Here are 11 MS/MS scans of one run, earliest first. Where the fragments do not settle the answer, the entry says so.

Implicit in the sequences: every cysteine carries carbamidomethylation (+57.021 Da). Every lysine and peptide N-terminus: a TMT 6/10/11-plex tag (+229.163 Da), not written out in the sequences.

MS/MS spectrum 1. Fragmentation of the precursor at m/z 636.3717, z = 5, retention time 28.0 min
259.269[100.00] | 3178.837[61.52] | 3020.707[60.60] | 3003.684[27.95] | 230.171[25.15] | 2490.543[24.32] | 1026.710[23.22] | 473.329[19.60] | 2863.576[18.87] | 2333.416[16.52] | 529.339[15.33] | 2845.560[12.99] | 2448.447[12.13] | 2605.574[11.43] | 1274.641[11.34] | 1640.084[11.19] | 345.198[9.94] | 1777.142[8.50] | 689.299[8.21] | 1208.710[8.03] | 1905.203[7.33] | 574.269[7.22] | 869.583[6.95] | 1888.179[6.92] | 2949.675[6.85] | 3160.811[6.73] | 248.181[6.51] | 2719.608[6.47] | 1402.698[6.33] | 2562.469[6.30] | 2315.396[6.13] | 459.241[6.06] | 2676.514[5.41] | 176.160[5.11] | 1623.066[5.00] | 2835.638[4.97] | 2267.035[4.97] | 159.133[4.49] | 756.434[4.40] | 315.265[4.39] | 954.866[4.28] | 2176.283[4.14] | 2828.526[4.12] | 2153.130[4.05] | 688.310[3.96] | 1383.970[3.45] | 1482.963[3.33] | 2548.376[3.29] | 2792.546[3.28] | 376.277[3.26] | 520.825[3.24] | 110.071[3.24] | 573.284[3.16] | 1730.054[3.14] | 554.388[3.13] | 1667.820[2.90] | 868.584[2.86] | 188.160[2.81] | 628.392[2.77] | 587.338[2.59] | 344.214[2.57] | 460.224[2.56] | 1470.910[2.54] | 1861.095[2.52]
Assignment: NN[Deamidated]N[Deamidated]NNKNQHQQKPVKPK - speculative, 20%; alternatively N[Deamidated]NN[Deamidated]NNKNQHQQKPVKPK - speculative, 20%; alternatively NN[Deamidated]NN[Deamidated]NKNQHQQKPVKPK - speculative, 20%; alternatively N[Deamidated]NNN[Deamidated]NKNQHQQKPVKPK - speculative, 15%
Ions assigned (best match):
  376.28 y1
  473.33 y2
  1026.71 y5
  1383.97 y6
  1640.08 y8
  1777.14 y9
  1905.20 y10
  2490.54 y13
  2719.61 y15
  344.21 b1
  459.24 b2
  574.27 b3
  688.31 b4
  1623.07 y8-NH3
  1888.18 y10-NH3
  554.39 internal-KPV
  110.07 imm(H)
  230.17 whole tag

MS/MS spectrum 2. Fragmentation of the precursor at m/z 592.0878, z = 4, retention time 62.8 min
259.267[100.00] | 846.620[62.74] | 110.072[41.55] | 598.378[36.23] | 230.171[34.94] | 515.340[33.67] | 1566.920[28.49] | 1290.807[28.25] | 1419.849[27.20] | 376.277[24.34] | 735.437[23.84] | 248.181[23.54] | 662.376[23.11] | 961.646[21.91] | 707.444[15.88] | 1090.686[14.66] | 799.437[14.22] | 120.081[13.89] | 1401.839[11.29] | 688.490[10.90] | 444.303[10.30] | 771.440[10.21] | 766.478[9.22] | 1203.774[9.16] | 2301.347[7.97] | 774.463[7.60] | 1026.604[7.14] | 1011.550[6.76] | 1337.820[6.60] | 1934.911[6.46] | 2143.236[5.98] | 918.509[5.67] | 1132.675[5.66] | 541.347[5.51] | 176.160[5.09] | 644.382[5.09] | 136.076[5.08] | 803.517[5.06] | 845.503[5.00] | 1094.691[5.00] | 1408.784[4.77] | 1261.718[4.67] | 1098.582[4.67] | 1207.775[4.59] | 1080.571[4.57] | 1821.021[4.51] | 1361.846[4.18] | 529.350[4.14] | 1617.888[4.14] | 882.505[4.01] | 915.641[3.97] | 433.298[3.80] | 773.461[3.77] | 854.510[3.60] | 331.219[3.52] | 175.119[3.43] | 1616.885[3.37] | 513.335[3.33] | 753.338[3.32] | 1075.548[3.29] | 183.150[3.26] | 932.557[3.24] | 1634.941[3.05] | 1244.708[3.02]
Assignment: TLAM[Oxidation]HFESLEN[Deamidated]LKK - firm, 99%
Ions assigned:
  376.28 y1
  846.62 y3
  961.65 y4
  1090.69 y5
  1203.77 y6
  1290.81 y7
  1419.85 y8
  1566.92 y9
  331.22 b1
  444.30 b2
  515.34 b3
  662.38 b4
  799.44 b5
  1075.55 b7
  1401.84 y8-H2O
  598.38 b4-CH4SO
  735.44 b5-CH4SO
  882.51 b6-CH4SO
  1011.55 b7-CH4SO
  1098.58 b8-CH4SO
  771.44 a5
  110.07 imm(H)
  120.08 imm(F)
  230.17 whole tag

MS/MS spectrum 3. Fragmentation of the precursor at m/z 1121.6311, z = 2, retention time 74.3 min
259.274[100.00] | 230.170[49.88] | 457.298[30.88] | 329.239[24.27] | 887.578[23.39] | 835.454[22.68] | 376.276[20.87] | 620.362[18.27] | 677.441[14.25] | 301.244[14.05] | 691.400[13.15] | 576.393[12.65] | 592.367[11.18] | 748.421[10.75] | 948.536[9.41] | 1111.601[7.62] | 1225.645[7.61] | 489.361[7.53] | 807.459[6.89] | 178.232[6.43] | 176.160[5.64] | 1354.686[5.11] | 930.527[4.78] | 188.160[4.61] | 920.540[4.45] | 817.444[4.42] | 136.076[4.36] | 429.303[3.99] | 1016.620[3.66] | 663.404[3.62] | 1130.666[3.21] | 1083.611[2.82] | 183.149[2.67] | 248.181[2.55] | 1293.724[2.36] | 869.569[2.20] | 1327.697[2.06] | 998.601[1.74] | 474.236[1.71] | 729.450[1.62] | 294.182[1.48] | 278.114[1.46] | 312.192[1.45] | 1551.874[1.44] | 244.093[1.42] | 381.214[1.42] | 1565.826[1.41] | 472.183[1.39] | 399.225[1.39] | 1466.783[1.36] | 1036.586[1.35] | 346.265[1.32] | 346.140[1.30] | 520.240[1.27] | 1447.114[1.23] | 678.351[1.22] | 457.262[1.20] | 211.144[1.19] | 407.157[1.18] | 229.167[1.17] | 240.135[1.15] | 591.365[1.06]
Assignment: VQYAGSLYNEPITSLK at M+1 - firm, 99%
Ions assigned:
  376.28 y1
  489.36 y2
  576.39 y3
  677.44 y4
  887.58 y6
  1016.62 y7
  1130.67 y8
  1293.72 y9
  329.24 b1
  457.30 b2
  620.36 b3
  691.40 b4
  748.42 b5
  835.45 b6
  948.54 b7
  1111.60 b8
  1225.65 b9
  1354.69 b10
  869.57 y6-H2O
  817.44 b6-H2O
  930.53 b7-H2O
  301.24 a1
  429.30 a2
  592.37 a3
  663.40 a4
  807.46 a6
  920.54 a7
  1083.61 a8
  183.15 internal-PI-CO
  211.14 internal-PI
  244.09 internal-NE
  278.11 internal-YN
  294.18 internal-PIT-H2O
  312.19 internal-PIT
  399.23 internal-PITS
  407.16 internal-YNE
  520.24 internal-LYNE
  136.08 imm(Y)
  230.17 whole tag

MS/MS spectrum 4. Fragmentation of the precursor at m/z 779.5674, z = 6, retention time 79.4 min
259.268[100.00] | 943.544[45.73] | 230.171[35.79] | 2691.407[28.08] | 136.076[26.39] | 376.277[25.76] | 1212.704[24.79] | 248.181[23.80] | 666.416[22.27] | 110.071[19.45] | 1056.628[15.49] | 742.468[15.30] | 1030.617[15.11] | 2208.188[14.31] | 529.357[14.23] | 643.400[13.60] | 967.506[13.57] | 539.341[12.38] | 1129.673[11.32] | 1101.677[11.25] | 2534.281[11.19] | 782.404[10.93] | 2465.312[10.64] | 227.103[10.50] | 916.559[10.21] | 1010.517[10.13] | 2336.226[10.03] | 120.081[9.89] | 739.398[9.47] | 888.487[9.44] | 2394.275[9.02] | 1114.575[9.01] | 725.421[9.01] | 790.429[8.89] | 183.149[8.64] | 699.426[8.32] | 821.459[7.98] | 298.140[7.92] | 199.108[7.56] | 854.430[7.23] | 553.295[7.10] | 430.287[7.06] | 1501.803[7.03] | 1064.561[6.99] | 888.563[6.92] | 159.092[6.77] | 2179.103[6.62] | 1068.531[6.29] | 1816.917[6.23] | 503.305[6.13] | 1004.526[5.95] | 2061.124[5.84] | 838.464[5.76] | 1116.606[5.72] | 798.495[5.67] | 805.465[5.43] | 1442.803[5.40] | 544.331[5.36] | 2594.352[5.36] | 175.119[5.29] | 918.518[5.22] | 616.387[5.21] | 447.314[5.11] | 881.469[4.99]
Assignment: TVVHLHGGVTPDDSDGYPEAWFSKDFEQTGPYFKR at M+2 - good, 90%
Ions assigned:
  175.12 y1
  1501.80 y10
  2061.12 y13
  2208.19 y14
  2394.28 y15
  2465.31 y16
  2594.35 y17
  2691.41 y18
  430.29 b2
  529.36 b3
  666.42 b4
  916.56 b6
  1129.67 b9
  1442.80 b12
  1816.92 b16
  1212.70 b10-H2O
  888.56 a6
  1101.68 a9
  298.14 internal-PEA
  110.07 imm(H)
  120.08 imm(F)
  136.08 imm(Y)
  159.09 imm(W)
  230.17 whole tag

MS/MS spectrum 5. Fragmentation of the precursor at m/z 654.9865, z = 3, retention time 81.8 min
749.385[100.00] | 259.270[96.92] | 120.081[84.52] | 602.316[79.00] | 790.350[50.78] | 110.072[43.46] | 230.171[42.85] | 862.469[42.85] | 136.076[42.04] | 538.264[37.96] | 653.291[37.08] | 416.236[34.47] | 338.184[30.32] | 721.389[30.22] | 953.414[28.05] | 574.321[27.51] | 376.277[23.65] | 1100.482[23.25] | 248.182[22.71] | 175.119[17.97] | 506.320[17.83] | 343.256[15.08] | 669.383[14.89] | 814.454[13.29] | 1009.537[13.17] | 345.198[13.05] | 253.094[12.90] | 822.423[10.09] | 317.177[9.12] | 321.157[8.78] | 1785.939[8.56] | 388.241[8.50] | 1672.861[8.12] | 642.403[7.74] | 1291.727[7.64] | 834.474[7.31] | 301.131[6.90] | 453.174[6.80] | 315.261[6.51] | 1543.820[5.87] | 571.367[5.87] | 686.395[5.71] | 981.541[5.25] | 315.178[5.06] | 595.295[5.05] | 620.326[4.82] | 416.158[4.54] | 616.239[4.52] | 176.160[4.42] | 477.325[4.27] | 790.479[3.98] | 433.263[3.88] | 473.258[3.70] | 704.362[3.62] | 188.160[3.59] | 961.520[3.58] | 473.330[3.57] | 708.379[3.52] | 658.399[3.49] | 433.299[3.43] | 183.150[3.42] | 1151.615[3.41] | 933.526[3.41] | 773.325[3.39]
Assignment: DAWFIFYHDAEYR at M+1 - firm, 99%
Ions assigned:
  175.12 y1
  338.18 y2
  538.26 y4
  653.29 y5
  790.35 y6
  953.41 y7
  1100.48 y8
  345.20 b1
  416.24 b2
  602.32 b3
  749.39 b4
  862.47 b5
  1009.54 b6
  321.16 y2-NH3
  773.33 y6-NH3
  388.24 a2
  574.32 a3
  721.39 a4
  834.47 a5
  981.54 a6
  253.09 internal-HD
  301.13 internal-YH
  416.16 internal-YHD
  453.17 internal-HDAE
  110.07 imm(H)
  120.08 imm(F)
  136.08 imm(Y)
  230.17 whole tag

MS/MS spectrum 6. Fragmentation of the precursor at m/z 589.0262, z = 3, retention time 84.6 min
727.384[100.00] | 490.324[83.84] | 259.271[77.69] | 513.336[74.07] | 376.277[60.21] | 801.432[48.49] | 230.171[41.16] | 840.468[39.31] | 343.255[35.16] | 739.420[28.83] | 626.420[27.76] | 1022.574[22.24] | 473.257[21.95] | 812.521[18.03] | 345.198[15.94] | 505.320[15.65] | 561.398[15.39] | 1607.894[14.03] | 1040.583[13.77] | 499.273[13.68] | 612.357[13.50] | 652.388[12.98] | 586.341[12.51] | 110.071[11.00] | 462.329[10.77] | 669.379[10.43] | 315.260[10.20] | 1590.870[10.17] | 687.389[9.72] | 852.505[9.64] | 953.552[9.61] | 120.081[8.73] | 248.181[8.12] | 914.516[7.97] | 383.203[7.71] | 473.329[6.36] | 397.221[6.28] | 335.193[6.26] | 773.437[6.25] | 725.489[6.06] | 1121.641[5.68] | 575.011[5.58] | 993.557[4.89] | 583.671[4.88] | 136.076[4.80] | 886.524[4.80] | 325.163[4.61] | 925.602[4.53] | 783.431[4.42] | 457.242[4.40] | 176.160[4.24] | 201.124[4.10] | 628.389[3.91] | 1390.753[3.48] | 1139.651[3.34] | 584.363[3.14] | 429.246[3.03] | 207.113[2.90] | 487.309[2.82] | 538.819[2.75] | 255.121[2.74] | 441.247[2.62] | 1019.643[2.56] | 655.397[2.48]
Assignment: DPGIDILSVIHK - firm, 99%
Ions assigned:
  376.28 y1
  513.34 y2
  626.42 y3
  725.49 y4
  812.52 y5
  925.60 y6
  345.20 b1
  499.27 b3
  612.36 b4
  727.38 b5
  840.47 b6
  953.55 b7
  1040.58 b8
  1139.65 b9
  1022.57 b8-H2O
  1121.64 b9-H2O
  584.36 a4
  201.12 internal-LS
  110.07 imm(H)
  230.17 whole tag

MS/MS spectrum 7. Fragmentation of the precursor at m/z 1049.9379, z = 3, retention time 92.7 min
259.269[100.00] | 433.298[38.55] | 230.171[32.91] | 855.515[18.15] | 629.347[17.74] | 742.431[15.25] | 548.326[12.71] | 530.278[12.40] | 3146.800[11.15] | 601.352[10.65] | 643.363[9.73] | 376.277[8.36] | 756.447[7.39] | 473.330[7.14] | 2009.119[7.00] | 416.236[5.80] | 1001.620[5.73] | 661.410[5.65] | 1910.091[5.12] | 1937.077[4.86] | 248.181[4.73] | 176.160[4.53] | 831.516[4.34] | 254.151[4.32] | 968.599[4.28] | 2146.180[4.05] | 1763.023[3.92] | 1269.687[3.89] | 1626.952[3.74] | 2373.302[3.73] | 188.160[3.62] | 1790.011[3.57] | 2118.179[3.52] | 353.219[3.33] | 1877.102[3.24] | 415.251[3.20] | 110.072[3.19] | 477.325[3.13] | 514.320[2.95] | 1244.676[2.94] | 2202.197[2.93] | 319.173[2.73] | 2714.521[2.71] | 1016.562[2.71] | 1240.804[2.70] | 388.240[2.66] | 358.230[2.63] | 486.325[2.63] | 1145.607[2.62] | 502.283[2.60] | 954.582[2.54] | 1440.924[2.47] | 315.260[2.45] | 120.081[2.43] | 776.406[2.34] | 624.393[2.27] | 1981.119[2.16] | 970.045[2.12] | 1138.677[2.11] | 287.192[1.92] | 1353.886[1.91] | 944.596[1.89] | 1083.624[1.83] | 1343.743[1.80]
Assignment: GENVILLGEDKYFAHGLGILN[Deamidated]GK at M+2 - good, 90%
Ions assigned:
  376.28 y1
  433.30 y2
  548.33 y3
  661.41 y4
  831.52 y6
  944.60 y7
  1001.62 y8
  1138.68 y9
  1877.10 y13
  287.19 b1
  416.24 b2
  530.28 b3
  629.35 b4
  742.43 b5
  855.52 b6
  968.60 b7
  1269.69 b10
  1626.95 b11
  1790.01 b12
  1937.08 b13
  2202.20 b16
  388.24 a2
  502.28 a3
  601.35 a4
  110.07 imm(H)
  120.08 imm(F)
  230.17 whole tag

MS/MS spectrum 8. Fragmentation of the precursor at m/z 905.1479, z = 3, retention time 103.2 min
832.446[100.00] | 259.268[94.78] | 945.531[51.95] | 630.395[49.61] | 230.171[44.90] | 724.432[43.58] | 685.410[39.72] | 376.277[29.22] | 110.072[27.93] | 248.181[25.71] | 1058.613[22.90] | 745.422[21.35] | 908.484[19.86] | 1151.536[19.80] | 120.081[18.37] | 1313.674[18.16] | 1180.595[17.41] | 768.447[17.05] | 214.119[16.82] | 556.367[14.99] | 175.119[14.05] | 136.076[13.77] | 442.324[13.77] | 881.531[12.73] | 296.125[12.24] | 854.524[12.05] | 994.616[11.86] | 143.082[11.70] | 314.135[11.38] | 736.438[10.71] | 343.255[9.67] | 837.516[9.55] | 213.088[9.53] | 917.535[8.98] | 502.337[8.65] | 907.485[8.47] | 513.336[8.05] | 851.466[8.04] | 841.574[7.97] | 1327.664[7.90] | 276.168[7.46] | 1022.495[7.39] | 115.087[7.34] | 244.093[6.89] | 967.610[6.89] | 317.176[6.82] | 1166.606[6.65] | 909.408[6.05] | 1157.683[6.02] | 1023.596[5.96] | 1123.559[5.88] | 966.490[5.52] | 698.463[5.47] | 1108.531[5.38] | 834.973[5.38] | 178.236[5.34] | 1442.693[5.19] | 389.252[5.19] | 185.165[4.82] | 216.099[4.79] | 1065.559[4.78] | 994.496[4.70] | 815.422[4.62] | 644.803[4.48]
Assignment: LVNEM[Oxidation]ILVLDFGSQYN[Deamidated]QLITR at M+1 - fair, 75%
Ions assigned:
  175.12 y1
  276.17 y2
  389.25 y3
  502.34 y4
  630.40 y5
  745.42 y6
  908.48 y7
  1180.60 y10
  1327.66 y11
  1442.69 y12
  343.26 b1
  442.32 b2
  556.37 b3
  685.41 b4
  832.45 b5
  945.53 b6
  1058.61 b7
  1157.68 b8
  768.45 b5-CH4SO
  815.42 b5-NH3
  881.53 b6-CH4SO
  994.62 b7-CH4SO
  917.54 a6
  214.12 internal-VN
  216.10 internal-SQ
  244.09 internal-NE
  120.08 imm(F)
  136.08 imm(Y)
  230.17 whole tag

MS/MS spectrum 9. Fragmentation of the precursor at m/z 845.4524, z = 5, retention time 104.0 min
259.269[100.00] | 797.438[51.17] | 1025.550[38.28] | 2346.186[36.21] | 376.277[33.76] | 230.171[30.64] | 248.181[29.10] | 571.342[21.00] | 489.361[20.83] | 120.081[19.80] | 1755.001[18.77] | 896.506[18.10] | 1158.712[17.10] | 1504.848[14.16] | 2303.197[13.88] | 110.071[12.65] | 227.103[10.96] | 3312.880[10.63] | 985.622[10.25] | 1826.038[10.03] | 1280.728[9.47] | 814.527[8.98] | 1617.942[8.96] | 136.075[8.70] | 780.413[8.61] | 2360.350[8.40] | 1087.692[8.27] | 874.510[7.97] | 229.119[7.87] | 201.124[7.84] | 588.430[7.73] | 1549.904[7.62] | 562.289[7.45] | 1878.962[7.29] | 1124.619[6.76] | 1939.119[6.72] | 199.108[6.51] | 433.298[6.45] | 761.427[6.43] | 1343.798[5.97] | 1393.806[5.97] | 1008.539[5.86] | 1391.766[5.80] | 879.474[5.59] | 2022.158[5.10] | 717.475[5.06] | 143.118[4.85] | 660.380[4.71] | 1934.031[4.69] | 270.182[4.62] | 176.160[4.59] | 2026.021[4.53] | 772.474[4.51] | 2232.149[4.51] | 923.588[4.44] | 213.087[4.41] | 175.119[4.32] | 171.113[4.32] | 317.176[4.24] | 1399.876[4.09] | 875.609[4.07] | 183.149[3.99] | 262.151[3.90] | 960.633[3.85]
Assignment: TKEILDQGM[Oxidation]ESDGFIFNLGHGVFPDVSPEVLK at M+1 - fair, 75%; alternatively TKEILDQGM[Oxidation]ESDGFIFN[Deamidated]LGHGVFPDVSPEVLK - speculative, 10%
Ions assigned (best match):
  376.28 y1
  489.36 y2
  588.43 y3
  717.48 y4
  814.53 y5
  1158.71 b6
  1343.80 b8
  1878.96 b13
  2026.02 b14
  110.07 imm(H)
  120.08 imm(F)
  230.17 whole tag

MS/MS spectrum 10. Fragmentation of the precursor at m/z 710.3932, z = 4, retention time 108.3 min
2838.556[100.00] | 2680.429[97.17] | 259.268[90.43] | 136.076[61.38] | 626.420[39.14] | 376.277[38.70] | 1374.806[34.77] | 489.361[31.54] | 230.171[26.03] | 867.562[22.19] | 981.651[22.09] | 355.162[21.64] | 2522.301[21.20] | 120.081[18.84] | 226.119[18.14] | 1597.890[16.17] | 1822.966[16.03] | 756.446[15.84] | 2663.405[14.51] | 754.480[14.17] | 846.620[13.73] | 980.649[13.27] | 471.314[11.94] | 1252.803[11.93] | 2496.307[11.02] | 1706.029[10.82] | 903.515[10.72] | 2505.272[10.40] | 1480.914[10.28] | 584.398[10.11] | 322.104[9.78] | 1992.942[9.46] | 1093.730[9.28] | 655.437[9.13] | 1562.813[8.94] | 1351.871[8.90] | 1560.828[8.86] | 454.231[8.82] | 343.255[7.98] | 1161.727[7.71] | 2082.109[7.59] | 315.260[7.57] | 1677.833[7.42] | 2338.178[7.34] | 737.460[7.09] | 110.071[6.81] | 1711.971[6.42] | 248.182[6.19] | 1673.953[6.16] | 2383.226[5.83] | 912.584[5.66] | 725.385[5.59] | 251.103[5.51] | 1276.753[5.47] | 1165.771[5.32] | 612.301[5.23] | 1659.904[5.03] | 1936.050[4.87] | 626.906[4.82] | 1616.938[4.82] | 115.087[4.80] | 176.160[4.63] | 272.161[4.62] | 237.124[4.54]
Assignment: IIGNEFIYVFDDEADKLK plus a sodium ion in place of a proton (+21.982 Da), site not determined - good, 90%
Ions assigned:
  376.28 y1
  489.36 y2
  846.62 y3
  1161.73 y6
  1276.75 y7
  1560.83 y9
  1659.90 y10
  1822.97 y11
  1936.05 y12
  2383.23 y16
  2496.31 y17
  343.26 b1
  756.45 b5
  903.52 b6
  1562.81 b11
  1677.83 b12
  1992.94 b15
  315.26 a1
  2838.56 precursor
  120.08 imm(F)
  136.08 imm(Y)
  230.17 whole tag

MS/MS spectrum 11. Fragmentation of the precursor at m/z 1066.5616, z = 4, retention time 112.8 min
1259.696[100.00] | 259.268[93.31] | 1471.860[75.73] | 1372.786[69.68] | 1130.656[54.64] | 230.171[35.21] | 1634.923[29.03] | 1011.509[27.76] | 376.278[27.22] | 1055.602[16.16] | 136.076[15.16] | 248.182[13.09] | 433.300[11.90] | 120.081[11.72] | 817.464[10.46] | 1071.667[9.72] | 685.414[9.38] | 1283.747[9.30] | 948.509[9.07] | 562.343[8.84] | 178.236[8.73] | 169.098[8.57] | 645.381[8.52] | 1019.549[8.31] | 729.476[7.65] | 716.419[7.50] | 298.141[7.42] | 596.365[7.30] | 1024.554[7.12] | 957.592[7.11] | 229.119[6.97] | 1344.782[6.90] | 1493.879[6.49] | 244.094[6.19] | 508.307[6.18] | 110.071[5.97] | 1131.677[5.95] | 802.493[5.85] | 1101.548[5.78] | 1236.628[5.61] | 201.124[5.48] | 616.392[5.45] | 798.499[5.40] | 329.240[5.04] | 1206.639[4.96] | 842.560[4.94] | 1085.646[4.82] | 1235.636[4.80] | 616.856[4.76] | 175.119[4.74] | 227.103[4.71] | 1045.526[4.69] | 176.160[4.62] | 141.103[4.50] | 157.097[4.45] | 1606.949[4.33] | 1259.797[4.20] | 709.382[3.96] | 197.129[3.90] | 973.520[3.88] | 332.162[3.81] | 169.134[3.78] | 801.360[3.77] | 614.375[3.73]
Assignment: VSLSILDQSPVSEGSN[Deamidated]AETALQQTVALAQAAEDLGYK - tentative, 45%; alternatively VSLSILDQSPVSEGSNAETALQQTVALAQAAEDLGYK at M+1 - speculative, 15%; alternatively VSLSILDQSPVSEGSNAETALQ[Deamidated]QTVALAQAAEDLGYK - speculative, 10%; alternatively VSLSILDQSPVSEGSNAETALQQ[Deamidated]TVALAQAAEDLGYK - speculative, 10%
Ions assigned (best match):
  376.28 y1
  596.37 y3
  1024.55 y7
  329.24 b1
  616.39 b4
  729.48 b5
  842.56 b6
  957.59 b7
  1085.65 b8
  1206.64 y9-NH3
  136.08 imm(Y)
  230.17 whole tag

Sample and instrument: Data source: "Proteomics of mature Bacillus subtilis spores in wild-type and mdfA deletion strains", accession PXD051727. The sample derives from Bacillus subtilis PY79. The sample: strain: PY79; material: mature spores; extract: high pH reversed-phase peptide fraction; fraction: 5. Digest: trypsin. Instrument: Orbitrap Fusion.